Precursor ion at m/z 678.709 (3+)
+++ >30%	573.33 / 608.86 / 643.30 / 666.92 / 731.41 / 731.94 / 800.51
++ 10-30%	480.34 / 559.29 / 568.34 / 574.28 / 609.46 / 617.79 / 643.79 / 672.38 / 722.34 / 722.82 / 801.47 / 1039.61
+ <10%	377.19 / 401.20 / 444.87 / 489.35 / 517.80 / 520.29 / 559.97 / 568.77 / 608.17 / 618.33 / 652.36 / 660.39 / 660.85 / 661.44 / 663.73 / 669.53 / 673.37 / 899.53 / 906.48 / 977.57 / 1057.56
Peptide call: [TMTpro]-QVETGSAGTVQVPVTTR
Confidence: 0.99
Modifications: a TMTpro tag on the N-terminus
Calculated monoisotopic mass: 2033.1078 Da
Share of listed intensity explained: 53%
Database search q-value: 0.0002
Protein: VanW family protein (KY5_5233, A0A291QEW3)
Location: 591-607
Protein's organism: Streptomyces formicae
Peaks accounted for:
m/z 377.19: y3
m/z 517.80: b8++
m/z 520.29: y10-H2O++
m/z 559.29: b9-H2O++
m/z 568.34: b9++
m/z 573.33: y5
m/z 574.28: y5 isotope
m/z 617.79: b10++
m/z 643.30: b3-H2O
m/z 661.44: b3
m/z 672.38: y6
m/z 673.37: y6 isotope
m/z 722.34: b12-H2O++
m/z 731.41: b12++
m/z 800.51: y7
m/z 899.53: y8
m/z 906.48: b6
m/z 977.57: b7
m/z 1039.61: y10-H2O
m/z 1057.56: y10

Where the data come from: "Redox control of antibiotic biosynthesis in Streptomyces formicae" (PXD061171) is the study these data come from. Organism: Streptomyces formicae. Conditions of this sample: material: whole-cell biomass; medium: SFM agar; time: 5 days growth. Peptides were produced with trypsin as the protease. Note that the data were acquired on Orbitrap Eclipse with CID fragmentation. Fragment masses are of low resolution, good to about 0.5 m/z.